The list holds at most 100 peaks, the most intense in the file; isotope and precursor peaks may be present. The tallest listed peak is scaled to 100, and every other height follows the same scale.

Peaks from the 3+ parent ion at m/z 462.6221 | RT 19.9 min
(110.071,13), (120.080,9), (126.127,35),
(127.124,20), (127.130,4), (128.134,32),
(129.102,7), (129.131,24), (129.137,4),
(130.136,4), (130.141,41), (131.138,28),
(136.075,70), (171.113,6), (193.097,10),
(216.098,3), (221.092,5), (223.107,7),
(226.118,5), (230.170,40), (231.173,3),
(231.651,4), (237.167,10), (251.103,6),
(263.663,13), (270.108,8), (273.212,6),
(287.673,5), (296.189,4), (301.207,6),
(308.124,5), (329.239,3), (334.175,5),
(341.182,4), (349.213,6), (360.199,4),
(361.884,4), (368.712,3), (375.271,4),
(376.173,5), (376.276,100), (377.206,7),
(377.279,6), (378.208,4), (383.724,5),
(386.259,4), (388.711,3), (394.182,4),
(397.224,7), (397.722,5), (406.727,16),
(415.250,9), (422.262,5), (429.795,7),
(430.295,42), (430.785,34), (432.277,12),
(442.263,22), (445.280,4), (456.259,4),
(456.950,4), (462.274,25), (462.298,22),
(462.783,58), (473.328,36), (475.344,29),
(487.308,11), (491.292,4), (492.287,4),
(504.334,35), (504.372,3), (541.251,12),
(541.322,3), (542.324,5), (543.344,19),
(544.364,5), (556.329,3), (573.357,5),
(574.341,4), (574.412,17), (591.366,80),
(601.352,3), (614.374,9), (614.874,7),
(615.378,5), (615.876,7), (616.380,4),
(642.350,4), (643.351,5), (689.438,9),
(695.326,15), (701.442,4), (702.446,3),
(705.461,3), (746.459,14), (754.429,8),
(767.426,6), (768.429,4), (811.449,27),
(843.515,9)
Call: ANK[TMT6plex]PGDVVK[TMT6plex] - 0.99
Modifications: a TMT 6/10/11-plex tag on K3 and a TMT 6/10/11-plex tag on K9
Molecular formula: C56[13C]8H110N14[15N]2O17
Monoisotopic mass: 1384.8444 Da
Explained intensity: 38%
Bonds covered: 6 of 8
From protein: Cytosol aminopeptidase (LAP3, A0ABI7ZES9)
Species: Felis catus
Order not fixed by the main ion series: A1-K3
Marked peaks: [(126.127, "reporter"), (127.124, "reporter"), (127.130, "reporter"), (128.134, "reporter"), (129.131, "reporter"), (129.137, "reporter"), (130.136, "reporter"), (130.141, "reporter"), (131.138, "reporter"), (230.170, "cleaved tag"), (231.173, "cleaved tag 13C"), (263.663, "b3-17(2+)"), (270.108, "internal PGD"), (349.213, "b5(2+)"), (376.276, "y1"), (377.279, "y1 13C"), (406.727, "b6(2+)"), (422.262, "y6(2+)"), (456.259, "b7(2+)"), (456.950, "prec-17(3+)"), (475.344, "y2"), (543.344, "b3"), (574.412, "y3"), (689.438, "y4"), (746.459, "y5"), (843.515, "y6")]

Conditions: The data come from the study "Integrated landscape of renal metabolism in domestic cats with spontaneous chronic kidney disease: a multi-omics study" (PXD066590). organism=Felis catus. Proteins were cut into peptides with trypsin. Spectrometer: Orbitrap Fusion Lumos.